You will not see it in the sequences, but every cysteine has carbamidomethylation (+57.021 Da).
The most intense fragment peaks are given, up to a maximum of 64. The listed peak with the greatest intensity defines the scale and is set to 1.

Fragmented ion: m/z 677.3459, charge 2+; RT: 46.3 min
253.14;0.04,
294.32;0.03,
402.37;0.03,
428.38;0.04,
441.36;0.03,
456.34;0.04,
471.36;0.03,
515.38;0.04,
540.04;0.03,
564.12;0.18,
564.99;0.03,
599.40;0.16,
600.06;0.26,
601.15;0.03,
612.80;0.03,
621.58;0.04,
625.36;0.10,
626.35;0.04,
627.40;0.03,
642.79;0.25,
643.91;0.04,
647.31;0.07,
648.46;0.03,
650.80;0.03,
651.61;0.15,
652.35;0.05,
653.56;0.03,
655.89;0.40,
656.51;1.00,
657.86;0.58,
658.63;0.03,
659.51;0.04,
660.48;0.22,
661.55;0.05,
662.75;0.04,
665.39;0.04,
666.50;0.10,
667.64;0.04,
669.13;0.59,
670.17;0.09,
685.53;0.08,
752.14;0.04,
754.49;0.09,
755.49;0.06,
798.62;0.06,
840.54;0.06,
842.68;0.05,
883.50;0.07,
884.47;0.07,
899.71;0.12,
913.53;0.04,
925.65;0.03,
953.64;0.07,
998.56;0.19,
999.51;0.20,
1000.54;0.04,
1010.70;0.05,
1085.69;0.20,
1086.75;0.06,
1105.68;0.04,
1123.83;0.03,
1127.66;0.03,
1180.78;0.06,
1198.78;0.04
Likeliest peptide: [+43.0058]-IAKDEGANAFFK, 0.85
Calculated mass: 1352.6725 Da
Intensity explained: 13%
Cleavages seen: 7 of 11
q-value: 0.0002
From protein: ADP/ATP translocase 1 (Slc25a4, P48962)
Organism: Mus musculus
Precursor neutral mass: 1352.677 Da
Order taken from the database: G6-A9, F11-K12
Marked peaks:
253.14;0.04 <unassigned>,
294.32;0.03 <y2>,
402.37;0.03 <unassigned>,
428.38;0.04 <unassigned>,
441.36;0.03 <y3>,
456.34;0.04 <unassigned>,
471.36;0.03 <b4>,
515.38;0.04 <unassigned>,
540.04;0.03 <unassigned>,
564.12;0.18 <y10^2>,
564.99;0.03 <unassigned>,
599.40;0.16 <y11^2>,
600.06;0.26 <unassigned>,
601.15;0.03 <unassigned>,
612.80;0.03 <unassigned>,
621.58;0.04 <unassigned>,
625.36;0.10 <unassigned>,
626.35;0.04 <unassigned>,
627.40;0.03 <unassigned>,
642.79;0.25 <unassigned>,
643.91;0.04 <unassigned>,
647.31;0.07 <unassigned>,
648.46;0.03 <unassigned>,
650.80;0.03 <unassigned>,
651.61;0.15 <unassigned>,
652.35;0.05 <unassigned>,
653.56;0.03 <unassigned>,
655.89;0.40 <unassigned>,
656.51;1.00 <unassigned>,
657.86;0.58 <unassigned>,
658.63;0.03 <unassigned>,
659.51;0.04 <unassigned>,
660.48;0.22 <unassigned>,
661.55;0.05 <unassigned>,
662.75;0.04 <unassigned>,
665.39;0.04 <unassigned>,
666.50;0.10 <unassigned>,
667.64;0.04 <unassigned>,
669.13;0.59 <unassigned>,
670.17;0.09 <unassigned>,
685.53;0.08 <unassigned>,
752.14;0.04 <unassigned>,
754.49;0.09 <y7>,
755.49;0.06 <y7 iso1>,
798.62;0.06 <unassigned>,
840.54;0.06 <unassigned>,
842.68;0.05 <unassigned>,
883.50;0.07 <y8>,
884.47;0.07 <unassigned>,
899.71;0.12 <unassigned>,
913.53;0.04 <b9>,
925.65;0.03 <unassigned>,
953.64;0.07 <unassigned>,
998.56;0.19 <y9>,
999.51;0.20 <unassigned>,
1000.54;0.04 <unassigned>,
1010.70;0.05 <unassigned>,
1085.69;0.20 <unassigned>,
1086.75;0.06 <unassigned>,
1105.68;0.04 <unassigned>,
1123.83;0.03 <unassigned>,
1127.66;0.03 <unassigned>,
1180.78;0.06 <unassigned>,
1198.78;0.04 <unassigned>

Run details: Organism(s): Mus musculus. Proteins were digested with trypsin. Fragment spectra were generated by CID and measured on Orbitrap Fusion ETD. The fragment scans are low resolution (about ±0.5 m/z).